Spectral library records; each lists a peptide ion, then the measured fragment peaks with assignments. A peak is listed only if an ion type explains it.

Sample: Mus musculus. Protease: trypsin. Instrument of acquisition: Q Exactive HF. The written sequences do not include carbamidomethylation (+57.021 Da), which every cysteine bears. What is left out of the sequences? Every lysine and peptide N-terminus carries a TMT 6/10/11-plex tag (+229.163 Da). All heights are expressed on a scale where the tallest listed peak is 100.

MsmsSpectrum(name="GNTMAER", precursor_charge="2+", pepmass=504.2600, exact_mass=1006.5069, msms={102.056: (10, "immonium E"), 104.053: (17, "immonium M"), 112.087: (18, "immonium R-NH3"), 157.108: (3, "y1-H2O"), 158.093: (29, "y1-NH3"), 175.119: (100, "y1"), 230.171: (54, "intact tag"), 259.197: (3, "a1"), 287.135: (4, "y2-NH3"), 287.192: (25, "b1"), 358.172: (7, "y3-NH3"), 373.240: (4, "a2"), 375.199: (6, "y3"), 401.235: (14, "b2"), 474.288: (17, "a3"), 484.273: (6, "b3-H2O"), 489.213: (2, "y4-NH3"), 502.283: (58, "b3"), 506.240: (3, "y4"), 605.329: (15, "a4"), 607.286: (3, "y5"), 633.325: (37, "b4"), 676.366: (7, "a5"), 704.361: (21, "b5")})
Reliability: high

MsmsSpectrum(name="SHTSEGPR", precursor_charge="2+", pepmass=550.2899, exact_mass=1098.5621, msms={110.072: (40, "immonium H"), 112.087: (15, "immonium R-NH3"), 155.082: (11, "int. GP"), 158.093: (16, "y1-NH3"), 175.119: (46, "y1"), 221.103: (3, "int. HT-H2O"), 230.171: (81, "intact tag"), 239.114: (12, "int. HT"), 255.145: (36, "y2-NH3"), 272.172: (14, "y2"), 289.208: (17, "a1"), 308.135: (3, "int. HTS-H2O"), 312.167: (34, "y3-NH3"), 317.203: (30, "b1"), 326.145: (2, "int. HTS"), 329.193: (100, "y3"), 377.189: (3, "b5-H2O++"), 383.185: (2, "y7-H2O++"), 405.701: (7, "b6-H2O++"), 414.707: (3, "b6++"), 426.267: (21, "a2"), 436.251: (8, "b2-H2O"), 441.211: (5, "y4-NH3"), 454.262: (35, "b2"), 458.235: (7, "y4"), 527.314: (8, "a3"), 537.299: (6, "b3-H2O"), 541.284: (7, "parent-H2O++"), 545.268: (12, "y5"), 555.309: (20, "b3"), 614.346: (9, "a4"), 624.333: (12, "b4-H2O"), 628.305: (3, "y6-H2O"), 629.288: (2, "y6-NH3"), 642.342: (22, "b4"), 646.317: (19, "y6"), 743.390: (26, "a5"), 753.373: (7, "b5-H2O"), 766.344: (4, "y7-NH3"), 771.385: (26, "b5"), 783.375: (18, "y7"), 810.393: (3, "b6-H2O"), 828.406: (17, "b6")})
Reliability: very high